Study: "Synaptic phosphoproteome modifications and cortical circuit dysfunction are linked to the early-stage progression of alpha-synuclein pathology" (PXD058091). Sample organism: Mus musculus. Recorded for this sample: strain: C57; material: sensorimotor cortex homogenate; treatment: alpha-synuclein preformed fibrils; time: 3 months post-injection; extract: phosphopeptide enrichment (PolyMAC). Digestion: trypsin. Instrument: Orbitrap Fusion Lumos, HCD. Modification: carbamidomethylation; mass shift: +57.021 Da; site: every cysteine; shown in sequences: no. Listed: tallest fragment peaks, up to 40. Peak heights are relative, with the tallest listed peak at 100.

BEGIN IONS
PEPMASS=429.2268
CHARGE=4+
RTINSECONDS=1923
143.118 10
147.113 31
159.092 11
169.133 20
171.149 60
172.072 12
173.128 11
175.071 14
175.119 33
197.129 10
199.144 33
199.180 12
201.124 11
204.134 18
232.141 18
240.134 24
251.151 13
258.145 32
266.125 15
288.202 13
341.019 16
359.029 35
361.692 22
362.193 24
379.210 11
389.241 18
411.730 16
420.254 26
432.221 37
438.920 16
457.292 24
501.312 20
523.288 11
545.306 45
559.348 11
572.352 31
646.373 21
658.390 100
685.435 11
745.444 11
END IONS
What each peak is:
147.113: y1
175.071: a2
258.145: y2-H2O
389.241: y3
646.373: y5
745.444: y6
Hits:
* DSLHQPQYVEKLEK: more likely than not, 70%
* DSLHQPQYVEKIEK: less likely, 15%
Mass alone cannot separate the I and L versions.
Neutral mass: 1712.878 Da